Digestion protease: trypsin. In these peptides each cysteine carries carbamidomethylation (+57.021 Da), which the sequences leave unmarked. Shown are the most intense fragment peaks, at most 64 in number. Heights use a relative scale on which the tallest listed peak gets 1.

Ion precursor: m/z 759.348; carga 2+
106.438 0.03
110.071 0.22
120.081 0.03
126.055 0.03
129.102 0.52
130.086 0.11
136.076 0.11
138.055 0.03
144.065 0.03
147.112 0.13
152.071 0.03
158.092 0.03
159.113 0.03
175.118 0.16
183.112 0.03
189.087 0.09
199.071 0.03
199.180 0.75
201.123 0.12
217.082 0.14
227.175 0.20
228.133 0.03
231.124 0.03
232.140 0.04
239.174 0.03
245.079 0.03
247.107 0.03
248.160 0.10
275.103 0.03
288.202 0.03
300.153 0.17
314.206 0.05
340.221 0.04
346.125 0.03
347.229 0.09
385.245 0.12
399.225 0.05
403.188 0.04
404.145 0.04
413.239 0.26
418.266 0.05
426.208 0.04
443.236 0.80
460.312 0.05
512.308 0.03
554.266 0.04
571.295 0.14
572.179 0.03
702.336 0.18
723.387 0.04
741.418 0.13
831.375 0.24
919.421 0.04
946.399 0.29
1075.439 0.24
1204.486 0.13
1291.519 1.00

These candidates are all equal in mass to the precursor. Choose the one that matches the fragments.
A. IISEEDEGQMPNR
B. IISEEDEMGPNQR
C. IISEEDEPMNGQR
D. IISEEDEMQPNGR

Select D (IISEEDEMQPNGR). b and y ions that find a matching peak: 9 for A, 10 for B, 9 for C and 12 for D.

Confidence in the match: secure
Fragment matches: 158.092 [y1-NH3] | 175.118 [y1] | 183.112 [internal IS-H2O] | 189.087 [internal SE-CO] | 199.071 [internal SE-H2O] | 199.180 [a2] | 201.123 [internal IS] | 217.082 [internal SE] | 227.175 [b2] | 232.140 [y2] | 314.206 [b3] | 346.125 [internal SEE] | 426.208 [y4-NH3] | 443.236 [y4] | 554.266 [y5-NH3] | 571.295 [y5] | 702.336 [y6] | 831.375 [y7] | 946.399 [y8] | 1075.439 [y9] | 1204.486 [y10] | 1291.519 [y11]